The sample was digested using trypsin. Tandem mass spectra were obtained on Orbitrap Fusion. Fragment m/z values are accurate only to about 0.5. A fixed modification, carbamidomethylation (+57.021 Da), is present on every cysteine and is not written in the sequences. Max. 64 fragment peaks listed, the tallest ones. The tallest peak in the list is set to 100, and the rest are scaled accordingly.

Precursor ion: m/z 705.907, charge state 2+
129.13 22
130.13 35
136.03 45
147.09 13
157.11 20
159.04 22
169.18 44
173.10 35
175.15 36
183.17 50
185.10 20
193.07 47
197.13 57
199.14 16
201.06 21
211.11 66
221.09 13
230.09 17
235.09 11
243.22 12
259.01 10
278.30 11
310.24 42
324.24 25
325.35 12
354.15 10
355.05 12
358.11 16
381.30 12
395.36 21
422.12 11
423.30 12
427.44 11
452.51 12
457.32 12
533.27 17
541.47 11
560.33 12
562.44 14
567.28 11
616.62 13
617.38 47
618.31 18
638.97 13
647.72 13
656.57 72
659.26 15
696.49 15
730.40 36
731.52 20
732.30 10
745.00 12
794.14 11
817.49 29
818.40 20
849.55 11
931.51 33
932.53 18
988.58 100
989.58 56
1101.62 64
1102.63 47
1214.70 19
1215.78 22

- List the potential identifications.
  VPLLGNSLGGGTAVR (99%)

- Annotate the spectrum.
  157.11 is y1-H2O | 169.18 is a2 | 175.15 is y1 | 197.13 is b2 | 310.24 is b3 | 395.36 is a4 | 423.30 is b4 | 560.33 is y6 | 617.38 is y7 | 618.31 is y7 13C | 656.57 is y14²⁺ | 730.40 is y8 | 731.52 is y8 13C | 817.49 is y9 | 931.51 is y10 | 932.53 is y10 13C | 988.58 is y11 | 989.58 is y11 13C | 1101.62 is y12 | 1102.63 is y12 13C | 1214.70 is y13

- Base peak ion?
  m/z 988.58: y11, the last 11 residues (GNSLGGGTAVR), charge 1+.

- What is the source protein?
  2-hydroxy-6-ketonona-2,4-dienedioic acid hydrolase (MSMEG_6037, A0R523), residues 111 to 125; it is shared, with other genes numbering 1.

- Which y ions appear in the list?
  y1, y6, y7, y8, y9, y10, y11, y12, y13 and y14.